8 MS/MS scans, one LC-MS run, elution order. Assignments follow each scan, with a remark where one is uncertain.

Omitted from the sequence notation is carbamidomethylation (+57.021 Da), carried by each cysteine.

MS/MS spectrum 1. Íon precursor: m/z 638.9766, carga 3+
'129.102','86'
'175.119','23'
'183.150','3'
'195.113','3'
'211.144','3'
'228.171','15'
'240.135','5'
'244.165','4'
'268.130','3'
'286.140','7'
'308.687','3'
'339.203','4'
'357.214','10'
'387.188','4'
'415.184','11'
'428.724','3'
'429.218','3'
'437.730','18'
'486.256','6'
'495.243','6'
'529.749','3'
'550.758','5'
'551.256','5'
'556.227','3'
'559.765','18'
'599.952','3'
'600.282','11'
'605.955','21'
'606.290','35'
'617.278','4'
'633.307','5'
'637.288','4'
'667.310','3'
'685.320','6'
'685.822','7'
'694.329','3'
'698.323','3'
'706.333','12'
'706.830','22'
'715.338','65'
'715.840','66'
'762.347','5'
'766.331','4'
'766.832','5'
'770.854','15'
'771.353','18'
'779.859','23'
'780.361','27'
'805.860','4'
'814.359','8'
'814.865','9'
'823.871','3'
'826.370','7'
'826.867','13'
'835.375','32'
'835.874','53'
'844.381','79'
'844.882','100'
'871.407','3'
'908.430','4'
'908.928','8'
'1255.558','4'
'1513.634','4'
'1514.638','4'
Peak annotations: no ion series assigned
Candidate peptides: no peptide assigned

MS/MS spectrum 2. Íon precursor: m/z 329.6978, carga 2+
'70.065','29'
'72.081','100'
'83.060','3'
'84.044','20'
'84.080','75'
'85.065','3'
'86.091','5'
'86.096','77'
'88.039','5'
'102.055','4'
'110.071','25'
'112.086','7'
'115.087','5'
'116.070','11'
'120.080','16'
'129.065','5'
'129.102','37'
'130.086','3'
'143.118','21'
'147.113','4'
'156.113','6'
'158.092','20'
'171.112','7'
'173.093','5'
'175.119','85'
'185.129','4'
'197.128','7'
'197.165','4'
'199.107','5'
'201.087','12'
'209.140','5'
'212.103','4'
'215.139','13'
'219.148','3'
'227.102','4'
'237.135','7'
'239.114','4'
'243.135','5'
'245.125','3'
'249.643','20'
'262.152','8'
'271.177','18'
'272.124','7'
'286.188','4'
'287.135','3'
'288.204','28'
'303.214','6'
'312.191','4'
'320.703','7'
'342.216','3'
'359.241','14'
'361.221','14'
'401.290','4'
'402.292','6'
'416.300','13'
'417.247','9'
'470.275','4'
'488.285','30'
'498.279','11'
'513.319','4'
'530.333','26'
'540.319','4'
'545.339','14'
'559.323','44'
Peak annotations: no ion series assigned
Candidate peptides: no confident match

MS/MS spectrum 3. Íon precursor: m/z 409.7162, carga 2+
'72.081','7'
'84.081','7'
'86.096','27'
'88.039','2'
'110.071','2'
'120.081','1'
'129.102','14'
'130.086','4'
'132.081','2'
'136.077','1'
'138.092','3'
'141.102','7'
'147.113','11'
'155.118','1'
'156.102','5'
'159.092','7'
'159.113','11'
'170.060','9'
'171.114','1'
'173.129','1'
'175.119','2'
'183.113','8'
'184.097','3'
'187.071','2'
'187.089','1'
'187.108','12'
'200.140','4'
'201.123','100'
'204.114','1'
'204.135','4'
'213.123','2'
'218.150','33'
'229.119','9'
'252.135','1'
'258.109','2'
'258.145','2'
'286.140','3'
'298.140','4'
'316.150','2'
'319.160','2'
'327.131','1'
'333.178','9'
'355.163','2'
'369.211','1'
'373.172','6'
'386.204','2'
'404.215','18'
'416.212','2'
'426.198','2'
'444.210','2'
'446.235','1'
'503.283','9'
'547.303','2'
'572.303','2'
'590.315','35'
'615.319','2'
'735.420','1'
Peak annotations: 147.11 y1+ +K; 333.18 y3+ +GE; 503.28 y5+ +GL; 590.32 y6+ +S; 229.12 b2+ +DL; 316.15 b3+ +S; 373.17 b4+ +G; 129.10 y1-H2O+; 130.09 y1-NH3+; 258.15 y2-H2O+; 572.30 y6-H2O+; 298.14 b3-H2O+; 355.16 b4-H2O+; 88.04 a1+; 201.12 a2+; 171.11 internal GL; 187.07 internal GE; 84.08 Imm-K-NH3; 86.10 Imm-L/I
Candidate peptides:
* DLSGLGEK (75%)

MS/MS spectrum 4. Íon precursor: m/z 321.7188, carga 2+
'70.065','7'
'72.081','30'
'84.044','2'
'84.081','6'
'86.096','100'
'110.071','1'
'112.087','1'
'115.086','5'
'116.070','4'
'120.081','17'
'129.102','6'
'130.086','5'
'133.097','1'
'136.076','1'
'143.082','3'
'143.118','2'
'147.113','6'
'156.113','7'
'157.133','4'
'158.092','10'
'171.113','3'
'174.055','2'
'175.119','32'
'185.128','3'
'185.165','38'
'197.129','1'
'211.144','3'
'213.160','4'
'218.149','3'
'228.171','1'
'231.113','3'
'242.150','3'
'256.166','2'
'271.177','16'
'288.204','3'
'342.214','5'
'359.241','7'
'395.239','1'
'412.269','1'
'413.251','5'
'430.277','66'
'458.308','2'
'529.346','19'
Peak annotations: no ion series assigned
Candidate peptides: no reliable match

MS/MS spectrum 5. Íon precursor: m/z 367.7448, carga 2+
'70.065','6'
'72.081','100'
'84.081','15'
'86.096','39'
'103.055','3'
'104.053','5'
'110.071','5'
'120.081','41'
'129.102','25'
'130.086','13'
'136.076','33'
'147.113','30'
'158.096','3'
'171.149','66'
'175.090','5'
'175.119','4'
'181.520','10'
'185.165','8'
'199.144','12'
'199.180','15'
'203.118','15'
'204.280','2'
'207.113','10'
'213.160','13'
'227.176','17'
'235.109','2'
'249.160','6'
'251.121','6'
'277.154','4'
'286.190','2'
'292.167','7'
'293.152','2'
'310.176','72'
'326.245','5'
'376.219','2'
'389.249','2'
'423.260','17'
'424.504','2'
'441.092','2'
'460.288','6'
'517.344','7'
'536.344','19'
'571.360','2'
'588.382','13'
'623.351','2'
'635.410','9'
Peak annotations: no ion series assigned
Candidate peptides: no confident match

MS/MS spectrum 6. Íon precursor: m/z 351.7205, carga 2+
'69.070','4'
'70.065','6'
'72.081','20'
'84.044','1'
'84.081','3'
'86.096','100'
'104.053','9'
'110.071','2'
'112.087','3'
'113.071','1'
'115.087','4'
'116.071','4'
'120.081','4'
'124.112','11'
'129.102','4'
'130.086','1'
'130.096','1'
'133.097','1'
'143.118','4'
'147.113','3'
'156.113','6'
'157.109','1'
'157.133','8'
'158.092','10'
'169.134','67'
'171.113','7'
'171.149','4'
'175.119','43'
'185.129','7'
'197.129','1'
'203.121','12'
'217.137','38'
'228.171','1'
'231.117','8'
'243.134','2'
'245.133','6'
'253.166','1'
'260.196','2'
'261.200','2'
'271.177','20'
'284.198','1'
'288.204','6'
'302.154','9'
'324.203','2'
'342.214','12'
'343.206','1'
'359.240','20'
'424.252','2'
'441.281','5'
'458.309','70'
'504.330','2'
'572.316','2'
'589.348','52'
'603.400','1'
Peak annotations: no ion series assigned
Candidate peptides: no peptide assigned

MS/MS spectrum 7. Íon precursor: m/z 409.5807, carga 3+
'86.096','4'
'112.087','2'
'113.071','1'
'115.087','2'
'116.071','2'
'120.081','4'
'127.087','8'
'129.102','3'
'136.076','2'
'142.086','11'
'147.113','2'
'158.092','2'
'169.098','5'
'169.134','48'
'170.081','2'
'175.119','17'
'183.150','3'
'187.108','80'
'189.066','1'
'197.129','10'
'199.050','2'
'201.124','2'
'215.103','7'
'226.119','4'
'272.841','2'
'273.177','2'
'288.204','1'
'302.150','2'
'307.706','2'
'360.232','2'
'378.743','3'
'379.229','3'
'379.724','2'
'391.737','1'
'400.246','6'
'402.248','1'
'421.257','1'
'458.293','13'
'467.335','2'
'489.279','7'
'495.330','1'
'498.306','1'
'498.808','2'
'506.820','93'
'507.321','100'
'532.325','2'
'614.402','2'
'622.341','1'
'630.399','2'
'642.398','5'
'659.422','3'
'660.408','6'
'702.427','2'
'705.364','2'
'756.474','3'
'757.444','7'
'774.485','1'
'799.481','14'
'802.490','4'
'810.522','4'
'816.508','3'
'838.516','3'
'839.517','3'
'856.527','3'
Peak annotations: no ion series assigned
Candidate peptides: no peptide assigned

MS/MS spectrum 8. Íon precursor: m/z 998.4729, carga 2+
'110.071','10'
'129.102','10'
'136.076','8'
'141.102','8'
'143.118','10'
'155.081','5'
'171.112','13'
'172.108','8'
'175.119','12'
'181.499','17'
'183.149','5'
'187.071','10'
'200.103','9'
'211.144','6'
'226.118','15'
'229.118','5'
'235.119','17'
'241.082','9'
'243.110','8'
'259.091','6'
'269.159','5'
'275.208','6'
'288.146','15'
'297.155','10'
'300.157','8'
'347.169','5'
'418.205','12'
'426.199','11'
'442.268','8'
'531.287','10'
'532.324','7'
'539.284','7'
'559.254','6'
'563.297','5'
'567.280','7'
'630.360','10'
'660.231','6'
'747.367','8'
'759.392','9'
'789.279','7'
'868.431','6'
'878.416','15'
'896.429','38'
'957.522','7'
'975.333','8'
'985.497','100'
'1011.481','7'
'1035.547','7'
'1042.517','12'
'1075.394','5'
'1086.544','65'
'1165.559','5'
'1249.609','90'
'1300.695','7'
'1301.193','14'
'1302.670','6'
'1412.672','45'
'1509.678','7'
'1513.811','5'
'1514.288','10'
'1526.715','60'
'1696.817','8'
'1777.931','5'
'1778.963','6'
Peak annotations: 175.12 y1+ +R; 1412.67 b15+; 1526.72 b16+ +N; 1509.68 b16-NH3+; 110.07 Imm-H
Candidate peptides:
* SAM[+15.9949]GDPRQPGALASGNTGHR (20%)
* EEATAVSASSRDTVTGEER selected as M+1 (5%)
Another sequence also explains some of the peaks.
Likely co-fragmented peptide: AVEGLNYYTPEEVIAGDR, 2+, precursor 998.48. Ions: 171.11 b2+; 300.16 b3+; 347.17 y3+; 418.21 y4+; 531.29 y5+; 630.36 y6+; 747.37 b7+; 985.50 y9+; 1011.48 b9+; 1086.54 y10+; 1249.61 y11+; 1696.82 y15+

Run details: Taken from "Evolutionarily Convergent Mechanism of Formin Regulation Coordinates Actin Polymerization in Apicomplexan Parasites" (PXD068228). organism=Toxoplasma gondii ME49. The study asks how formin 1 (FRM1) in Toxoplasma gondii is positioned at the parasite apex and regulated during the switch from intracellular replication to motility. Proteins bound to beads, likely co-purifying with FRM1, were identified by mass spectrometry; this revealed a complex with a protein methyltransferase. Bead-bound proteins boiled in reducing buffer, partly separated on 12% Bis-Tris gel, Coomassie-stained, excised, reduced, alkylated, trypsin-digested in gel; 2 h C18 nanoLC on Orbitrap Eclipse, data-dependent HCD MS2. Sample conditions: strain: ME49; extract: in-gel tryptic digest. Proteins were digested with trypsin. Instrument: Orbitrap Eclipse.